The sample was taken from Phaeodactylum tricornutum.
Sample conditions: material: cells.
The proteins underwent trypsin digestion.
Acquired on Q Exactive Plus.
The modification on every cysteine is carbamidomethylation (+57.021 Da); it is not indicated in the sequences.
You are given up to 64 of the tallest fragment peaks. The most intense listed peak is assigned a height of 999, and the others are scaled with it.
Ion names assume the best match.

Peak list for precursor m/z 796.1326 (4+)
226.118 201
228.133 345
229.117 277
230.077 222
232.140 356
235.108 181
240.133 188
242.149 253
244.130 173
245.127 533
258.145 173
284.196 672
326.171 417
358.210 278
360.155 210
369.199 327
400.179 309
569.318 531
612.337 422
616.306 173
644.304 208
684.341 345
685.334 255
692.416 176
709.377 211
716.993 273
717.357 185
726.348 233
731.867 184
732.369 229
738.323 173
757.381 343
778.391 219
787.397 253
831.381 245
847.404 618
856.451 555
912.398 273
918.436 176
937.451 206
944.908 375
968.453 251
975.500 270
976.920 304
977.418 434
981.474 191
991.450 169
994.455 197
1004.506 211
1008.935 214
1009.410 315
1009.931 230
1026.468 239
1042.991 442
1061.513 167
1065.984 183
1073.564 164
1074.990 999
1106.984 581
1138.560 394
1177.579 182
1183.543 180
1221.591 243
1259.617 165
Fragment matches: y17-CH4SO++ at 1074.990 | b3+ at 284.196 | y7+ at 847.404 | y17++ at 1106.984 | b8+ at 856.451 | y5+ at 569.318 | y15-CH4SO++ iso1 at 977.418 | b6+ at 612.337 | int(PVE) at 326.171 | y9+ at 1138.560 | y2+ at 232.140 | y6+ at 684.341 | y3+ at 369.199 | int(AVND) at 400.179 | y15-CH4SO++ at 976.920 | int(PFI) at 358.210 | y8+ at 975.500 | y10-CH4SO+ at 1221.591 | y15++ at 1008.935 | b7+ at 709.377 | int(DPF) at 360.155 | y17+++ at 738.323
Interpretation: IVAVNDPFIPVEYM[Oxidation]EYM[Oxidation]YKYDTVHGR
Estimated probability: 99%
Mods: oxidation on M14 and oxidation on M17
Mass error: +2.4 ppm
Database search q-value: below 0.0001
From protein: Glyceraldehyde-3-phosphate dehydrogenase (GapC4, Q2TSX2)
Residues: 29-54
Residues the ladder does not order: I1-A3, V4-D6, P10-V11, E12-M17, T22-V23, G25-R26